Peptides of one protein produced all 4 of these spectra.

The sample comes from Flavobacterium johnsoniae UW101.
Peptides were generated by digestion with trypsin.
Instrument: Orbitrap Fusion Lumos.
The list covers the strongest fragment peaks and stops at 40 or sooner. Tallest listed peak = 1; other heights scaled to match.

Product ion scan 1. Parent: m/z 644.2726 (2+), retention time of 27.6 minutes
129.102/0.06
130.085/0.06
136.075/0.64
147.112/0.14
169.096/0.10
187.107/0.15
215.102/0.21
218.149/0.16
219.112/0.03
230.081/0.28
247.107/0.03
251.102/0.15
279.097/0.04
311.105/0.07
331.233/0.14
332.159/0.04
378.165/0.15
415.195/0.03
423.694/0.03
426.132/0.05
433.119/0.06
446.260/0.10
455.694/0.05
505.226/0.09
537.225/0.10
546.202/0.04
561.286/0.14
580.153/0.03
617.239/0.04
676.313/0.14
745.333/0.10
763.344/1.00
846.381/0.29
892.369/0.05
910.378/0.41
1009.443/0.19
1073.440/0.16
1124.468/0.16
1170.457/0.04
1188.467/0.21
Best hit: VDYM(ox)SDDDLAK
Certainty: 99%
Could also be: none
Peak identities:
| m/z | ion |
|---|---|
| 147.112 | y1 |
| 218.149 | y2 |
| 331.233 | y3 |
| 446.260 | y4 |
| 561.286 | y5 |
| 676.313 | y6 |
| 763.344 | y7 |
| 910.378 | y8 |
| 455.694 | y8^2 |
| 1073.440 | y9 |
| 537.225 | y9^2 |
| 1188.467 | y10 |
| 215.102 | b2 |
| 378.165 | b3 |
| 129.102 | y1-18 |
| 130.085 | y1-17 |
| 745.333 | y7-18 |
| 846.381 | y8-64 |
| 892.369 | y8-18 |
| 423.694 | y8-64^2 |
| 1009.443 | y9-64 |
| 505.226 | y9-64^2 |
| 1124.468 | y10-64 |
| 1170.457 | y10-18 |
| 187.107 | a2 |
| 251.102 | internal DY-28 |
| 279.097 | internal DY |
| 311.105 | internal YM(ox) |
| 426.132 | internal DYM(ox) |
| 433.119 | internal SDDD |
| 136.075 | imm Y |

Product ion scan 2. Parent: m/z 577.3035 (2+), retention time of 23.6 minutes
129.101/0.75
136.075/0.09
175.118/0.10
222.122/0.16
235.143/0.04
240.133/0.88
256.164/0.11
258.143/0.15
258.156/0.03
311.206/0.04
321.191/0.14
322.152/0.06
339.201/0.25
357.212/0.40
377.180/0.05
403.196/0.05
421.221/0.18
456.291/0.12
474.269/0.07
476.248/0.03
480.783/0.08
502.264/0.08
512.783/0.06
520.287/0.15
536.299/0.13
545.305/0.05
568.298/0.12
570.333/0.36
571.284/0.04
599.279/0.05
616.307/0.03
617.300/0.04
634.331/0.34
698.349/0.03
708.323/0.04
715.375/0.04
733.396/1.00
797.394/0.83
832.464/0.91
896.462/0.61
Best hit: EKVYNVVM(ox)R
Certainty: 99%
Could also be: none
Peak identities:
| m/z | ion |
|---|---|
| 175.118 | y1 |
| 322.152 | y2 |
| 421.221 | y3 |
| 520.287 | y4 |
| 797.394 | y6 |
| 896.462 | y7 |
| 512.783 | y8^2 |
| 258.143 | b2 |
| 357.212 | b3 |
| 258.156 | y2-64 |
| 456.291 | y4-64 |
| 570.333 | y5-64 |
| 733.396 | y6-64 |
| 832.464 | y7-64 |
| 480.783 | y8-64^2 |
| 240.133 | b2-18 |
| 339.201 | b3-18 |
| 502.264 | b4-18 |
| 616.307 | b5-18 |
| 715.375 | b6-18 |
| 545.305 | precursor-64^2 |
| 568.298 | precursor-18^2 |
| 377.180 | internal VYN |
| 476.248 | internal VYNV |
| 136.075 | imm Y |

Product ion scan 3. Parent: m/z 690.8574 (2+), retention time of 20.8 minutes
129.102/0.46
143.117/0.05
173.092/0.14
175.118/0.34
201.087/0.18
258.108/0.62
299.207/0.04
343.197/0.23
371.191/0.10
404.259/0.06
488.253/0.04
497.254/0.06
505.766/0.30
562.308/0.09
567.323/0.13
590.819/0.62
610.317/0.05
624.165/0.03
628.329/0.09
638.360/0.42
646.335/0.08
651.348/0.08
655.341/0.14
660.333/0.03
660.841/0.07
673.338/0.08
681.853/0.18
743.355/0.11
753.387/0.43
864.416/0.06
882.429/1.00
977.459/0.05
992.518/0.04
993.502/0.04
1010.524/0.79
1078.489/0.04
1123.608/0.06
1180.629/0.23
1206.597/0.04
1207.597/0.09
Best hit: AEGLKEDAYTKR
Certainty: 99%
Could also be: none
Peak identities:
| m/z | ion |
|---|---|
| 175.118 | y1 |
| 404.259 | y3 |
| 567.323 | y4 |
| 638.360 | y5 |
| 753.387 | y6 |
| 882.429 | y7 |
| 1010.524 | y8 |
| 505.766 | y8^2 |
| 1123.608 | y9 |
| 562.308 | y9^2 |
| 1180.629 | y10 |
| 590.819 | y10^2 |
| 655.341 | y11^2 |
| 201.087 | b2 |
| 258.108 | b3 |
| 371.191 | b4 |
| 628.329 | b6 |
| 743.355 | b7 |
| 977.459 | b9 |
| 1206.597 | b11 |
| 864.416 | y7-18 |
| 992.518 | y8-18 |
| 993.502 | y8-17 |
| 497.254 | y8-17^2 |
| 646.335 | y11-18^2 |
| 610.317 | b6-18 |
| 173.092 | a2 |
| 343.197 | a4 |
| 681.853 | precursor-18^2 |
| 299.207 | internal GLK |

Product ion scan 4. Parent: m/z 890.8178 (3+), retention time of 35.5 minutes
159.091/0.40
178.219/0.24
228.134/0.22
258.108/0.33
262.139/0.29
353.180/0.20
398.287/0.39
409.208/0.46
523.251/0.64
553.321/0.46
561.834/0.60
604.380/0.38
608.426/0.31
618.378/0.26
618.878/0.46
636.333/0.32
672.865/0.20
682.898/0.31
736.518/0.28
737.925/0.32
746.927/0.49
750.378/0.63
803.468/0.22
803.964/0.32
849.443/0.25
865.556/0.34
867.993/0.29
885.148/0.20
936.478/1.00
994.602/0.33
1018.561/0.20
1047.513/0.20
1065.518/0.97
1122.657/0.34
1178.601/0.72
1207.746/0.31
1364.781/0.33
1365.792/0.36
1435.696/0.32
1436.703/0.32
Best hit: IKRPIKEEQIEQLESVNLNFDK
Certainty: 99%
Could also be: none
Peak identities:
| m/z | ion |
|---|---|
| 262.139 | y2 |
| 409.208 | y3 |
| 523.251 | y4 |
| 636.333 | y5 |
| 750.378 | y6 |
| 849.443 | y7 |
| 936.478 | y8 |
| 1065.518 | y9 |
| 1178.601 | y10 |
| 1435.696 | y12 |
| 398.287 | b3 |
| 608.426 | b5 |
| 736.518 | b6 |
| 865.556 | b7 |
| 994.602 | b8 |
| 1122.657 | b9 |
| 561.834 | b9^2 |
| 618.378 | b10^2 |
| 1364.781 | b11 |
| 682.898 | b11^2 |
| 746.927 | b12^2 |
| 803.468 | b13^2 |
| 867.993 | b14^2 |
| 1047.513 | y9-18 |
| 553.321 | b9-17^2 |
| 737.925 | b12-18^2 |
| 885.148 | precursor-17^3 |
| 228.134 | internal NL |
| 258.108 | internal EQ |
| 803.964 | b13^2 isotope |
| 1365.792 | b11 isotope |
| 1436.703 | y12 isotope |

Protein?
Polysaccharide export protein (Fjoh_0353, A5FN31).

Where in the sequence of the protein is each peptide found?
VDYMSDDDLAK (35-45), AEGLKEDAYTKR (430-441), EKVYNVVMR (610-618), IKRPIKEEQIEQLESVNLNFDK (633-654).

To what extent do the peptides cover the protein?
Covered residues: 54/830 (7%).